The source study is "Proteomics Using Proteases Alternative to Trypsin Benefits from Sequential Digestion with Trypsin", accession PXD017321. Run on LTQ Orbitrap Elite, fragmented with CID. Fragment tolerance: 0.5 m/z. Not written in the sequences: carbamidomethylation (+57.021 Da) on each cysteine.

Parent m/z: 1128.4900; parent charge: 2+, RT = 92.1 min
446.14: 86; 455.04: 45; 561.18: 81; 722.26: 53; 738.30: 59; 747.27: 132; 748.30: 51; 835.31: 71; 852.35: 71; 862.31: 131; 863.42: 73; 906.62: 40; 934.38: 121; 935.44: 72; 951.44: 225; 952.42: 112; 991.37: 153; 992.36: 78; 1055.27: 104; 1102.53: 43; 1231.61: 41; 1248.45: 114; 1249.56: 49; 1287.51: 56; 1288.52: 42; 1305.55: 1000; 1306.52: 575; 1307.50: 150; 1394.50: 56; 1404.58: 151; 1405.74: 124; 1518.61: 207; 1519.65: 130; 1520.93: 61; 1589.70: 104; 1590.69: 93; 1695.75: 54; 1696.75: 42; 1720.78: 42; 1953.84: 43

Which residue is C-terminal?
Glutamate (E).

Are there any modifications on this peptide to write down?
No.

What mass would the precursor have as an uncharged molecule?
M = (m/z − 1.00728) × 2 = 2254.965 Da.

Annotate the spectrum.
446.14 [y4], 561.18 [y5 +D], 747.27 [y6 +W], 862.31 [y7 +D], 991.37 [y8 +E], 1248.45 [y10 +QE], 1305.55 [y11 +G], 1404.58 [y12 +V], 1518.61 [y13 +N], 1589.70 [y14 +A], 1720.78 [y15 +M], 738.30 [b6], 852.35 [b7 +N], 951.44 [b8 +V], 1394.50 [b12], 1695.75 [b14 +DW], 1055.27 [b18++], 1102.53 [y9-H2O], 1287.51 [y11-H2O], 835.31 [b7-NH3], 934.38 [b8-NH3], 748.30 [y6 M+1], 863.42 [y7 M+1], 935.44 [b8-NH3 M+1], 952.42 [b8 M+1], 992.36 [y8 M+1], 1249.56 [y10 M+1], 1306.52 [y11 M+1], 1405.74 [y12 M+1], 1519.65 [y13 M+1], 1590.69 [y14 M+1], 1696.75 [b14 M+1]

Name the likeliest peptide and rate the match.
VICYMANVGQEEDWDAARE
Chance of being right: 99%

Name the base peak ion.
The peak at m/z 1305.55 is assigned to y11, which represents the last 11 residues (GQEEDWDAARE), charge 1+.

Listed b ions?
b6, b7, b8, b12, b14 and b18.

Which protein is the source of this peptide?
Argininosuccinate synthase (arg12, O94354), residues 32 to 50.

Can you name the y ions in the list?
y4, y5, y6, y7, y8, y10, y11, y12, y13, y14 and y15.